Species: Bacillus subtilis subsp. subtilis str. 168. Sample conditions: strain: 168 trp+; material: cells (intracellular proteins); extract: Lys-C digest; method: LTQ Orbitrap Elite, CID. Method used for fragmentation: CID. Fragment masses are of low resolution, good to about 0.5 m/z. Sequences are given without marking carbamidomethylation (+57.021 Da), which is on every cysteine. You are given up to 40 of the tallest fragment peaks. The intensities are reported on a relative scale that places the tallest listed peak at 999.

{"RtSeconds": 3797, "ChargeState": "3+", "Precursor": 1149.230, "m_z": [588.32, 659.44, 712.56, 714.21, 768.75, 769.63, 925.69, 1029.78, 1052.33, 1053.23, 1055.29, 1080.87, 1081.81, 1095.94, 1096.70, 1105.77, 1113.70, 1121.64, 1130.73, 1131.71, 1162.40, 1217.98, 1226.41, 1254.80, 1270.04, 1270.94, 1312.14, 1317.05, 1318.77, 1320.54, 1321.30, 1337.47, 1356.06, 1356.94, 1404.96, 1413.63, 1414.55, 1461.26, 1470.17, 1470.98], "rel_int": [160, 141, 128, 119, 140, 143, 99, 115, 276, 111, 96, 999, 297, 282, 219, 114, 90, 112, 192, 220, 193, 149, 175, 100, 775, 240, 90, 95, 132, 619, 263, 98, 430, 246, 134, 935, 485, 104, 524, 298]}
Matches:
  YDNLLDATSQYGPQ(+0.98)DLLLGRDGLISTGYWAK picked at isotope +1 | weak, 45%
  YDN(+0.98)LLDATSQYGPQ(+0.98)DLLLGRDGLISTGYWAK | very weak, 15%
  YDNLLDATSQ(+0.98)YGPQDLLLGRDGLISTGYWAK picked at isotope +1 | very weak, 15%
  YDN(+0.98)LLDATSQ(+0.98)YGPQDLLLGRDGLISTGYWAK | very weak, 10%
From protein: SPbeta prophage-derived pesticidal crystal protein-like YokG (yokG, O32000)
Observed mass: 3444.668 Da (M+1 peak)
Peak annotations (first sequence):
* 1080.87 = y(20)++
* 1413.63 = y(26)++
* 1270.04 = y(23)++
* 1320.54 = y(24)++
* 1470.17 = y(27)++
* 1356.06 = y(25)++
* 712.56 = y(13)++
* 1121.64 = b(10)+
* 1461.26 = y(27)-H2O++
* 925.69 = y(8)+
* 1317.05 = b(24)++